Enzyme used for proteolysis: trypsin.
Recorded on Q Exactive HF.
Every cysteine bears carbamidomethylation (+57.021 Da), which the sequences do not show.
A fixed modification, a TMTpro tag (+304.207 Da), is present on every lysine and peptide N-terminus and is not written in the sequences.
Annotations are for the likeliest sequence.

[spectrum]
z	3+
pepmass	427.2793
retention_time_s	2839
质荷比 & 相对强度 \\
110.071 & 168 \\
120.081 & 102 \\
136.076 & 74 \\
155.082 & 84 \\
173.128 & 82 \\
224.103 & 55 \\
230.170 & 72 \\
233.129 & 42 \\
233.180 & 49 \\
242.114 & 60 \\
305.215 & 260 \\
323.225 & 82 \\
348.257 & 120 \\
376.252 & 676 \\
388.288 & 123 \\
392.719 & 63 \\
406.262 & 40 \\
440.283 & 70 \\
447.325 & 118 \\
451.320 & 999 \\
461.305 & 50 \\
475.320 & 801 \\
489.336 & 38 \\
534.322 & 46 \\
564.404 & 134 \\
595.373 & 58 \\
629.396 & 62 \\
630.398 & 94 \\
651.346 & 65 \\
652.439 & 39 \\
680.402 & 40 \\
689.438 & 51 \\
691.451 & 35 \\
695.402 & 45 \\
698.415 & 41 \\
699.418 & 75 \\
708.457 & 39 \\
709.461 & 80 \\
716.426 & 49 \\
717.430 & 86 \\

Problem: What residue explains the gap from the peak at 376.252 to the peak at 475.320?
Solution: Gap 99.068: valine (V), residue mass 99.068.

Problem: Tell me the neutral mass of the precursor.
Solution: Result 1278.816 Da; calc: (m/z − 1.00728) × 3.

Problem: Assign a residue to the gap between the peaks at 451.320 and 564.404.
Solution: Observed 113.084, residue mass 113.084, matched to leucine or isoleucine (L/I).

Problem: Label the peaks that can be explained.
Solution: {"PG internal": 155.082, "PGS-H2O internal": 224.103, "PGS internal": 242.114, "whole tag": 305.215, "a1": 348.257, "b1": 376.252, "a2": 447.325, "y1": 451.320, "b2": 475.320, "y2": 564.404, "b4": 629.396, "b5-H2O": 698.415, "y4": 708.457, "b5": 716.426}

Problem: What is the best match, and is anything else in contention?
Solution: AVPGSIK [high]